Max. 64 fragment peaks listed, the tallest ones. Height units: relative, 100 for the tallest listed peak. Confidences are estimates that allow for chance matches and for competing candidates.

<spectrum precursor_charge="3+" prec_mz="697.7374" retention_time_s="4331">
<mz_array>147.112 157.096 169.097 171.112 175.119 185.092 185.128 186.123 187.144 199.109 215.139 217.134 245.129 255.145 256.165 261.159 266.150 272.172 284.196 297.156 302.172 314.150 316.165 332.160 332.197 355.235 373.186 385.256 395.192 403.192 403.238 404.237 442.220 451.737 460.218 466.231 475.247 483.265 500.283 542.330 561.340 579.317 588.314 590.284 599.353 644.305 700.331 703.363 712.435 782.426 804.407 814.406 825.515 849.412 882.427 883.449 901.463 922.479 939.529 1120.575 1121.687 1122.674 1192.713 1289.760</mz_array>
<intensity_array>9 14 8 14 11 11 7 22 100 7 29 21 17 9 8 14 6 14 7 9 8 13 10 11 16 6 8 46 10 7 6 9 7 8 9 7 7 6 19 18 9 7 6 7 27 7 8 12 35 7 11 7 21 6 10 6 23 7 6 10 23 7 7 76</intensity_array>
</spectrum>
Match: TISPFAGKPAPAQLLVDIPR - 99%
Modifications: none; Molecular formula: C97H159N25O26; Calculated mass: 2090.1888 Da; Error: +0.7 ppm; Intensity explained: 62%; Backbone bonds with an ion: 12 of 19; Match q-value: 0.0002; Residues the ladder does not order: T1-I2, P4-K8, P11-Q13
Fragment assignments:
y1: 175.119
y2: 272.172
y3: 385.256
y4: 500.283
y5: 599.353
y6: 712.435
y7: 825.515
y10²⁺: 561.340
y11: 1192.713
y12: 1289.760
b2: 215.139
b3: 302.172
y2-NH3: 255.145
a2: 187.144
int(SP-CO): 157.096
int(PA): 169.097
int(SP): 185.092
int(GK): 186.123
int(PF-CO): 217.134
int(PF): 245.129
int(PAP): 266.150
int(PAQ): 297.156
int(SPF-H2O): 314.150
int(PFA): 316.165
int(SPF): 332.160
int(QLL): 355.235
int(PFAG): 373.186

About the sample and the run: Protease: trypsin. Acquired on Q Exactive with HCD.